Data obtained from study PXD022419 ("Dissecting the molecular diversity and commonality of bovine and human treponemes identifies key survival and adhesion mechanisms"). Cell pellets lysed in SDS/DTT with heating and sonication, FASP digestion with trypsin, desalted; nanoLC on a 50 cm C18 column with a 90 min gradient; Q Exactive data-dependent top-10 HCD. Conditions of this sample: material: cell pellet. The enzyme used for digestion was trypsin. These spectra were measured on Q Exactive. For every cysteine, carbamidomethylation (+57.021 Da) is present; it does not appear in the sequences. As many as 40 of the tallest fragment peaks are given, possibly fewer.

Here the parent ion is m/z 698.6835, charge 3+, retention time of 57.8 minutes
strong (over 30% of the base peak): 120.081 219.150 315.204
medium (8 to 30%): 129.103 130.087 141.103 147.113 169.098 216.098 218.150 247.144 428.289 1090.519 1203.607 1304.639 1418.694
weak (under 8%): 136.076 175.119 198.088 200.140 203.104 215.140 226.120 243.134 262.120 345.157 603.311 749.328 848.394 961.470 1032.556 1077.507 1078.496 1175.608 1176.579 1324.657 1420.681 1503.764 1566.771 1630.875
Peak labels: 175.119 (y_1 +R), 1032.556 (y_8), 1324.657 (y_10 +EY), 243.134 (b_2 +IE), 215.140 (a_2), 120.081 (imm(F)), 136.076 (imm(Y))
Candidate: IENGEQVEYPDKWLAFR
Probability: 90%
Could also be: nothing close
Theoretical neutral mass: 2093.0218 Da; Bond coverage: 4 of 16; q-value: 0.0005; Order not fixed by the main ion series: I1-E2, N3-V7, E8-Y9, P10-F16